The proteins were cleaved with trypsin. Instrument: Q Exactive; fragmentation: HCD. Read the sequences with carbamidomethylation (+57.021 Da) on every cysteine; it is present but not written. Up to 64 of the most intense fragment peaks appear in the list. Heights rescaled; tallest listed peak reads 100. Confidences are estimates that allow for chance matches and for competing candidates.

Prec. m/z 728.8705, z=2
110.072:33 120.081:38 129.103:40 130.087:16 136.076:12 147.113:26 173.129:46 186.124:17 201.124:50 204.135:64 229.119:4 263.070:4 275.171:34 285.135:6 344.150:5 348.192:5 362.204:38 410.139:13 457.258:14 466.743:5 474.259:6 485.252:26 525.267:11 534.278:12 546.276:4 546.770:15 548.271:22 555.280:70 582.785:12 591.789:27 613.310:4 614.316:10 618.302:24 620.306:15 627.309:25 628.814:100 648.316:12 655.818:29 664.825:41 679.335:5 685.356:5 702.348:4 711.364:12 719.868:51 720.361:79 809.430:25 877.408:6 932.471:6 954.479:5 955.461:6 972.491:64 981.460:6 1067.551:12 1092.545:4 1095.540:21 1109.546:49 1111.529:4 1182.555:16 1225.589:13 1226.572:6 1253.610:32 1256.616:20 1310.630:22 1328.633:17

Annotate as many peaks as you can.
y10²⁺ 628.814, precursor-NH3²⁺ 720.361, y9²⁺ 555.280, y8 972.491, y2 204.135, precursor-H2O²⁺ 719.868, b2 201.124, y9 1109.546, a2 173.129, y1-H2O 129.103, y4 362.204, immonium F 120.081, y3 275.171, immonium H 110.072, b10 1253.610, b11²⁺ 655.818, b9²⁺ 591.789, b4 485.252, y1 147.113, b10²⁺ 627.309, y7 809.430, b10-H2O²⁺ 618.302, b11 1310.630, b8²⁺ 548.271, b8 1095.540, y10 1256.616, y2-H2O 186.124, y1-NH3 130.087, y9-NH3²⁺ 546.770, y10-NH3²⁺ 620.306, a4 457.258, immonium Y 136.076, b9-H2O²⁺ 582.785, a8 1067.551, b5 648.316, y5 525.267, internal-FH 285.135, y8-NH3 955.461, b7 932.471, b3 348.192, y11²⁺ 685.356, y8-H2O 954.479, b7²⁺ 466.743, y9-H2O²⁺ 546.276

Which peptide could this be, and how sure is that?
1. SLFHYRQYSAGK (confident)

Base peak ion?
The signal at m/z 628.814 corresponds to y10²⁺, namely the last 10 residues (FHYRQYSAGK), charge 2+.

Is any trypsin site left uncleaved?
Cleavage did not occur after R6; the total is 1.